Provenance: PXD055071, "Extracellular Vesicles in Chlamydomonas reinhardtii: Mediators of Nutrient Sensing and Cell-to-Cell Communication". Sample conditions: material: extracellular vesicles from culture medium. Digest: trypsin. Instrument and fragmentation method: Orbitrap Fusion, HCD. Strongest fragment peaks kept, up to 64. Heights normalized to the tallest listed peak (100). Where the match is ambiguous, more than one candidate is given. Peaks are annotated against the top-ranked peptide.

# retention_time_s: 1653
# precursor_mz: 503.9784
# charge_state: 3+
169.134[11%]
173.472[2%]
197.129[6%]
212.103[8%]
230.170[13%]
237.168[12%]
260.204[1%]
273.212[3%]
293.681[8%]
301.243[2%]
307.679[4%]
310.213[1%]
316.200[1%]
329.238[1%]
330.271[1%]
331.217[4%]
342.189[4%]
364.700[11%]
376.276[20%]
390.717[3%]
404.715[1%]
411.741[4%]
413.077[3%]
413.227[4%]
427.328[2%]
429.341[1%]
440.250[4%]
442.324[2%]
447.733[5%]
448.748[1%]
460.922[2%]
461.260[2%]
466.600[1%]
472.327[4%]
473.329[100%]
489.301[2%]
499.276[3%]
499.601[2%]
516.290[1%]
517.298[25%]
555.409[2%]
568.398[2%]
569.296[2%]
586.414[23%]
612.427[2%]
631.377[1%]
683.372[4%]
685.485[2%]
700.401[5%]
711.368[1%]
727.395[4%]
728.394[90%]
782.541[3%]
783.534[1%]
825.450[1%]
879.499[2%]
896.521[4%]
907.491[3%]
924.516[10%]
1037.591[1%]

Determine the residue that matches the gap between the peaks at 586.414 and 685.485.
Observed 99.071, residue mass 99.068, matched to valine (V).

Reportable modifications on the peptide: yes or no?
Yes, the peptide bears a TMT 6/10/11-plex tag on the N-terminus and a TMT 6/10/11-plex tag on K9.

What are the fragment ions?
internal PV-CO = 169.13 | internal PV = 197.13 | internal PN = 212.10 | cleaved tag = 230.17 | y2++ = 237.17 | internal PVI = 310.21 | b1+ = 331.22 | y1+ = 376.28 | y2+ = 473.33 | a2+ = 489.30 | b2+ = 517.30 | y3+ = 586.41 | y4+ = 685.49 | a4+ = 700.40 | b4-NH3+ = 711.37 | b4+ = 728.39 | y5+ = 782.54 | b5+ = 825.45 | a6+ = 896.52 | b6-NH3+ = 907.49 | b6+ = 924.52 | b7+ = 1037.59

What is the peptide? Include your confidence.
(tmt)-TWPNPVIPK(tmt) [0.99]

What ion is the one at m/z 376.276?
m/z 376.276 corresponds to y1+, i.e. the last residue (K), charge 1+.